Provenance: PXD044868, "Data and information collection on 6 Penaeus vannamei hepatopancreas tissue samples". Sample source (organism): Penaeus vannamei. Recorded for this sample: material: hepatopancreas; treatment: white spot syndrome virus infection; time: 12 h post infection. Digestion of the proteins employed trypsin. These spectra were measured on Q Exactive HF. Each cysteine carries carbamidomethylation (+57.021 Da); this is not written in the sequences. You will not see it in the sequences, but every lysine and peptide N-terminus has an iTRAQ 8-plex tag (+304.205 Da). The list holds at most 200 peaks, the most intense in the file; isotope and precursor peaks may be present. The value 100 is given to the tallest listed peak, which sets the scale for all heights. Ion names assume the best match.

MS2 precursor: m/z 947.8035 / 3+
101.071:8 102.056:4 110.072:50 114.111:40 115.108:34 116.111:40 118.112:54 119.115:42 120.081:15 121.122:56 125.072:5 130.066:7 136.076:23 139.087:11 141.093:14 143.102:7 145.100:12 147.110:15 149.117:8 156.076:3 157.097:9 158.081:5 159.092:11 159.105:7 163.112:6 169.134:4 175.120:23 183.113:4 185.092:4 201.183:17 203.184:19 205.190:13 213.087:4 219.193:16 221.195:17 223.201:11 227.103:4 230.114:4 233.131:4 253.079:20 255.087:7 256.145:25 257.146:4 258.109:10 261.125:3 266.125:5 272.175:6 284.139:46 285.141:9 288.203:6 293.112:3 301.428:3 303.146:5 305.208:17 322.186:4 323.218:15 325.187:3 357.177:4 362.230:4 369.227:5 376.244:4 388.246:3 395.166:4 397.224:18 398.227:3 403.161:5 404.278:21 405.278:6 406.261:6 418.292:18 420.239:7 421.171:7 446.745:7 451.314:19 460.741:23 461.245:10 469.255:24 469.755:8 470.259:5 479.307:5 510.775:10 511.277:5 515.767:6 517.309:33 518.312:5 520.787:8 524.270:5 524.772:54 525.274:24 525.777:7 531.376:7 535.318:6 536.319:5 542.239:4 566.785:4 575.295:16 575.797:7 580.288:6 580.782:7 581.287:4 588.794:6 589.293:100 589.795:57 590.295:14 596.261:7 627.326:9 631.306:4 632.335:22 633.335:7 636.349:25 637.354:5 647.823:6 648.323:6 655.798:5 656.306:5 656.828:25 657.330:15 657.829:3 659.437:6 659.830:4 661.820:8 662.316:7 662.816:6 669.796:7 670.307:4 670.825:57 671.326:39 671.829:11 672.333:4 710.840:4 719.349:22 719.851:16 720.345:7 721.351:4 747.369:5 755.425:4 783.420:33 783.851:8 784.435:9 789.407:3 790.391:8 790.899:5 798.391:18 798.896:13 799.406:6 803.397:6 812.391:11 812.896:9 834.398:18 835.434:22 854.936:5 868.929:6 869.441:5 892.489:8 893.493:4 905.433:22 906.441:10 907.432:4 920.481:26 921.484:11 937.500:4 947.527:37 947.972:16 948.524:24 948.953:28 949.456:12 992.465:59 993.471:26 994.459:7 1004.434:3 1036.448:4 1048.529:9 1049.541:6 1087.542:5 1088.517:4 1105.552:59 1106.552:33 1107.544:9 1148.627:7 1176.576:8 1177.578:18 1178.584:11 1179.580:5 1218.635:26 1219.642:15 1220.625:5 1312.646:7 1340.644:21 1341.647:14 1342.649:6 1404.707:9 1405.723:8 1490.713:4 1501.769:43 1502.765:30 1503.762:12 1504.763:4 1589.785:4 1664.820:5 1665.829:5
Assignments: 175.120 [y1]; 288.203 [y2]; 517.309 [y4]; 632.335 [y5]; 747.369 [y6]; 834.398 [y7]; 905.433 [y8]; 992.465 [y9]; 1105.552 [y10]; 1218.635 [y11]; 1404.707 [y12]; 1501.769 [y13]; 1664.820 [y14]; 406.261 [b1]; 636.349 [b3]; 783.420 [b4]; 920.481 [b5]; 460.741 [b5^2]; 1048.529 [b6]; 524.772 [b6^2]; 1177.578 [b7]; 589.293 [b7^2]; 1340.644 [b8]; 670.825 [b8^2]; 719.349 [b9^2]; 812.391 [b10^2]; 868.929 [b11^2]; 1087.542 [y10-H2O]; 1088.517 [y10-NH3]; 515.767 [b6-H2O^2]; 580.288 [b7-H2O^2]; 580.782 [b7-NH3^2]; 661.820 [b8-H2O^2]; 710.840 [b9-NH3^2]; 803.397 [b10-H2O^2]; 479.307 [a2]; 755.425 [a4]; 892.489 [a5]; 1312.646 [a8]; 230.114 [internal-QT]; 233.131 [internal-YP-CO]; 256.145 [internal-PW-CO]; 258.109 [internal-QE]; 261.125 [internal-YP]; 266.125 [internal-HQ]; 284.139 [internal-PW]; 293.112 [internal-EY]; 395.166 [internal-HQE]; 397.224 [internal-PWI]; 403.161 [internal-QEY-H2O]; 421.171 [internal-QEY]; 542.239 [internal-EFHQ]; 101.071 [imm Q]; 102.056 [imm E]; 110.072 [imm H]; 136.076 [imm Y]; 159.092 [imm W]; 114.111 [tag reporter]; 115.108 [tag reporter]; 116.111 [tag reporter]; 118.112 [tag reporter]; 119.115 [tag reporter]; 121.122 [tag reporter]; 257.146 [internal-PW-CO M+1]; 285.141 [internal-PW M+1]; 398.227 [internal-PWI M+1]; 461.245 [b5^2 M+1]; 518.312 [y4 M+1]; 525.274 [b6^2 M+1]; 525.777 [b6^2 M+2]; 581.287 [b7-NH3^2 M+1]; 589.795 [b7^2 M+1]; 590.295 [b7^2 M+2]; 633.335 [y5 M+1]; 637.354 [b3 M+1]; 662.316 [b8-H2O^2 M+1]; 662.816 [b8-H2O^2 M+2]; 671.326 [b8^2 M+1]; 671.829 [b8^2 M+2]; 672.333 [b8^2 M+3]; 719.851 [b9^2 M+1]; 812.896 [b10^2 M+1]; 893.493 [a5 M+1]; 906.441 [y8 M+1]; 921.484 [b5 M+1]; 993.471 [y9 M+1]; 1049.541 [b6 M+1]; 1106.552 [y10 M+1]; 1178.584 [b7 M+1]; 1179.580 [b7 M+2]; 1219.642 [y11 M+1]; 1341.647 [b8 M+1]; 1342.649 [b8 M+2]; 1502.765 [y13 M+1]; 1503.762 [y13 M+2]; 1504.763 [y13 M+3]; 1665.829 [y14 M+1]
Candidates:
#1 TTEFHQEYPWILSASDDQTIR (very high, 99%)
Mods: only the fixed ones | Chemical formula: C120[13C]7H189N32[15N]O41 | Share of listed intensity explained: 65% | Backbone bonds with an ion: 18 of 20 | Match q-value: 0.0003